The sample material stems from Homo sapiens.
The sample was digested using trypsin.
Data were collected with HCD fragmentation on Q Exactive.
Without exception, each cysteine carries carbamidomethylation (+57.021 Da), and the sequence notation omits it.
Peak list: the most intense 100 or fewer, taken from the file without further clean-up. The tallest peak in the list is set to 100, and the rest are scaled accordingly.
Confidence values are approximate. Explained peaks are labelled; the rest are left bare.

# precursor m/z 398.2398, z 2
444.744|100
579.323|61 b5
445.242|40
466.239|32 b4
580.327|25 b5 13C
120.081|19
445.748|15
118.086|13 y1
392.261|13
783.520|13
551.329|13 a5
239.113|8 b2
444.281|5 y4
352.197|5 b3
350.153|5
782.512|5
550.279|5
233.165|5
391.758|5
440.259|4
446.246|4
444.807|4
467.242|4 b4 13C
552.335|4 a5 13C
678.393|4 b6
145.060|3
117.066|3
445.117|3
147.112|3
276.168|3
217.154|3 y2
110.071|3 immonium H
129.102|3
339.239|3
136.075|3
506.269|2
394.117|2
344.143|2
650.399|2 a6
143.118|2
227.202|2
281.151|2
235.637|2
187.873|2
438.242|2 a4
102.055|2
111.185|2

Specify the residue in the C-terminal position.
Residue: valine (V).

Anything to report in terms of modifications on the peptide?
None to report.

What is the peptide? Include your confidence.
THINIVV
Match confidence: 0.95
Other contenders: nothing close

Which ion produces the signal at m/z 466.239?
m/z 466.239 is assigned as b4, that is, the first 4 residues (THIN), charge 1+.

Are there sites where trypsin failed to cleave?
It has none.